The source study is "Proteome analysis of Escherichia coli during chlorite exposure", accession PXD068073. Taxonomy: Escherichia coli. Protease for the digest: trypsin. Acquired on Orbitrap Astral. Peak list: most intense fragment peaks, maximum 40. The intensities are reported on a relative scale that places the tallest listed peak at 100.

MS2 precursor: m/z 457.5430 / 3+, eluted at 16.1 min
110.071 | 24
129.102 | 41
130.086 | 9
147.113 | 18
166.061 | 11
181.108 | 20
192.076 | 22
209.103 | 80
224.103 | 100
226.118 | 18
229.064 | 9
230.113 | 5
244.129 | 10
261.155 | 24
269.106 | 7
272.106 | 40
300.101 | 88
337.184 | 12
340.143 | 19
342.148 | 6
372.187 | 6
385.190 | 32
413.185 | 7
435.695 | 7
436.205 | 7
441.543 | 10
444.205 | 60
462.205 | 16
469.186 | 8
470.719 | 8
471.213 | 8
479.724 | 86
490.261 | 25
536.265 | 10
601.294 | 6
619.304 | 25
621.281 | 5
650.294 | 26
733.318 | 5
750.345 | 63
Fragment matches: y1 147.113 | y2 261.155 | y4 490.261 | y5 619.304 | y6 750.345 | y7^2+ 444.205 | y8^2+ 479.724 | y9^2+ 536.265 | y11^2+ 650.294 | b3 300.101 | b4 413.185 | b6 621.281 | y1-H2O 129.102 | y1-NH3 130.086 | y2-NH3 244.129 | y3-NH3 372.187 | y5-H2O 601.294 | y6-NH3 733.318 | y7-NH3^2+ 435.695 | y8-H2O^2+ 470.719 | y8-NH3^2+ 471.213 | a3 272.106 | a4 385.190 | int(AH-CO) 181.108 | int(AH) 209.103 | int(N(-nh3)M) 229.064 | int(TQ) 230.113 | int(HM) 269.106 | int(AHM) 340.143 | int(N(-nh3)ML) 342.148 | int(AHME) 469.186 | immonium H 110.071
Peptide: AN(-nh3)MLAHMETQNK [70%]
Measured neutral mass: 1369.607 Da